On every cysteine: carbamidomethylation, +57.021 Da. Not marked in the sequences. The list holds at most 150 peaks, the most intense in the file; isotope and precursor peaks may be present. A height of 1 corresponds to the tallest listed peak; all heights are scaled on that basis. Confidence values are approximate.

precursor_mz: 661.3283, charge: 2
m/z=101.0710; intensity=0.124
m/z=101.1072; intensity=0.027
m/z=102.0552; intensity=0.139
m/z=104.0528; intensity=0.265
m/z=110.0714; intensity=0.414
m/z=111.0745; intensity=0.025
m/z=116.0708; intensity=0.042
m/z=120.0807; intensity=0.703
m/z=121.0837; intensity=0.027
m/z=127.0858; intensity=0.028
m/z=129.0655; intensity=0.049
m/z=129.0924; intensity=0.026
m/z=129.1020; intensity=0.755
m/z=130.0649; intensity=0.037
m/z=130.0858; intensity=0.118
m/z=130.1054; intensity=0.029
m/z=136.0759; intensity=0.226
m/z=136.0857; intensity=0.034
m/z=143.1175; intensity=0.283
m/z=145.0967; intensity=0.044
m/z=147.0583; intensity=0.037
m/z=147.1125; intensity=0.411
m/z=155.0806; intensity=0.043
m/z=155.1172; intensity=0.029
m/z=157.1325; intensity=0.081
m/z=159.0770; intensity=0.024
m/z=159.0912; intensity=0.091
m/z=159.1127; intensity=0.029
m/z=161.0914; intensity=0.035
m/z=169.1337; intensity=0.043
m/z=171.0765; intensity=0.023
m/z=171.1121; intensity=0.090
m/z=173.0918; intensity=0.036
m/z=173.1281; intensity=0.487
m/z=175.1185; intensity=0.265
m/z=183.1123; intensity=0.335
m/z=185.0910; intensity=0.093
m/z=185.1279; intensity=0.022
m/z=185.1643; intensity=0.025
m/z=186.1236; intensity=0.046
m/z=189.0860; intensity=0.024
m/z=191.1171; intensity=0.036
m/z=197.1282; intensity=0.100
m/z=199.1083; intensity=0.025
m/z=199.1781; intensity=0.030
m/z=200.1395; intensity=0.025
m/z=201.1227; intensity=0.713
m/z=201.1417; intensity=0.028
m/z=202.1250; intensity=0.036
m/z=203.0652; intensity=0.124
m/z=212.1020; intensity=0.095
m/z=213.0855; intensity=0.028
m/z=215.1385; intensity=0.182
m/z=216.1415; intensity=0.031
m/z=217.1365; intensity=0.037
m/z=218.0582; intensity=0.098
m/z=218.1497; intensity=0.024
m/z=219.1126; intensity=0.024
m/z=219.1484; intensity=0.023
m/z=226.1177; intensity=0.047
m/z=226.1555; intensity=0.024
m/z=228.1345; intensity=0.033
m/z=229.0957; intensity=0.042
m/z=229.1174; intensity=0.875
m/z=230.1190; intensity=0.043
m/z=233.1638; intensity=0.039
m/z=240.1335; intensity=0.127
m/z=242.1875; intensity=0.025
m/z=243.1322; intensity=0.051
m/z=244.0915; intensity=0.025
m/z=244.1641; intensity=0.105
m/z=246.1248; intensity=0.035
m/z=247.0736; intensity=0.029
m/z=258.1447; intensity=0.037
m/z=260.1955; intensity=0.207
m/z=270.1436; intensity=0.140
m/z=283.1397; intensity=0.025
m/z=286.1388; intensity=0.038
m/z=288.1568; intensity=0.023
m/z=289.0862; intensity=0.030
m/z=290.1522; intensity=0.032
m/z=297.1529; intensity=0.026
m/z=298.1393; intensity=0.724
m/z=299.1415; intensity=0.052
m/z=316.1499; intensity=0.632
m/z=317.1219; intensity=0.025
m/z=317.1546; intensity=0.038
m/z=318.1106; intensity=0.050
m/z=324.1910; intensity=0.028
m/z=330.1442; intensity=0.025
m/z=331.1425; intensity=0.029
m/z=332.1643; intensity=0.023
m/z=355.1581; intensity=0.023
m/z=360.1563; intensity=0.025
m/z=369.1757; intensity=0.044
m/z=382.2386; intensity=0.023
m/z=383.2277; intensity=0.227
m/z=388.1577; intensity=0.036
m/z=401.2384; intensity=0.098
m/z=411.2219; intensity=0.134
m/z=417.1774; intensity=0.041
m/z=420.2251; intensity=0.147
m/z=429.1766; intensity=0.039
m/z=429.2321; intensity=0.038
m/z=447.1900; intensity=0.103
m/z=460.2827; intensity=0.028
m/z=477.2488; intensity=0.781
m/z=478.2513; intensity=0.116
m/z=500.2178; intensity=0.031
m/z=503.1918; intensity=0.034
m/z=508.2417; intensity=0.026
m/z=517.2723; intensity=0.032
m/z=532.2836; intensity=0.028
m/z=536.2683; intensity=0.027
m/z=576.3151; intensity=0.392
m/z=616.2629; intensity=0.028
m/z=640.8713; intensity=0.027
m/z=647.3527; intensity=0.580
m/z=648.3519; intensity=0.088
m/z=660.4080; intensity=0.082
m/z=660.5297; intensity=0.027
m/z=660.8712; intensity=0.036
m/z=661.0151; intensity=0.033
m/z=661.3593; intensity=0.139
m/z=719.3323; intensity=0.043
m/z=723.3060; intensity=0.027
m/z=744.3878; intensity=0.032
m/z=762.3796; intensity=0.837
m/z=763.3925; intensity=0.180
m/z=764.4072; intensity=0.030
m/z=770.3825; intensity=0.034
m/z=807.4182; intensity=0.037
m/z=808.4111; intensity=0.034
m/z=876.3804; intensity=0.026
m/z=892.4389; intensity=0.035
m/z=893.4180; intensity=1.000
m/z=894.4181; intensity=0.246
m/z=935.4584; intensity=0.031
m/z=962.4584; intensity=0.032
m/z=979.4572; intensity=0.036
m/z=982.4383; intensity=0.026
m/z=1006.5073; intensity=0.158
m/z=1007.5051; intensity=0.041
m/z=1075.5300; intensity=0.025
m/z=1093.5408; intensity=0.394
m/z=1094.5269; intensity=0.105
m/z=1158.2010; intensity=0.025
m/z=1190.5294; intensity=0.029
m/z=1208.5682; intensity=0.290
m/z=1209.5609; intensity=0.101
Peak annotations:
immonium K 101.11
immonium M 104.05
y1-H2O 129.10
y1-NH3 130.09
y1-H2O iso1 130.11
internal AV-CO 143.12
y1 147.11
internal AV 171.11
a2 201.12
a2 iso1 202.13
internal DS 203.07
internal GC 218.06
internal AVG 228.13
b2 229.12
b2 iso1 230.12
y2-H2O 242.19
internal MN(+0.98) 247.07
y2 260.20
internal N(+0.98)AV 286.14
a3 288.16
b3-H2O 298.14
b3-H2O iso1 299.14
b3 316.15
b3 iso1 317.15
internal MN(+0.98)A 318.11
internal GCL 331.14
internal SLM 332.16
internal LMN(+0.98) 360.16
a4 401.24
b4-H2O 411.22
internal MN(+0.98)AV 417.18
y3 420.23
b4 429.23
internal DSLM 447.19
y4 477.25
y4 iso1 478.25
y5 576.32
y6 647.35
y6 iso1 648.35
y7 762.38
y8 893.42
y8 iso1 894.42
y9 1006.51
y9 iso1 1007.51
y10-H2O 1075.53
y10 1093.54
y11 1208.57
Rank 1: IDSLMN(+0.98)AVGCLK, confident
Modified residues: deamidation on N6; Calculated mass: 1320.6418 Da; Precursor error: +0.2 ppm; Explained intensity: 62%; Backbone bonds with an ion: 11 of 11; Source protein: Outer dense fiber protein 2 (ODF2, Q5BJF6); Residues: 127-138; Taxon: Homo sapiens; Measured neutral mass: 1320.642 Da

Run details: The sample was obtained from Homo sapiens. Sample conditions: material: ejaculated spermatozoa. The protein sample was treated with trypsin for digestion. The method of fragmentation was HCD.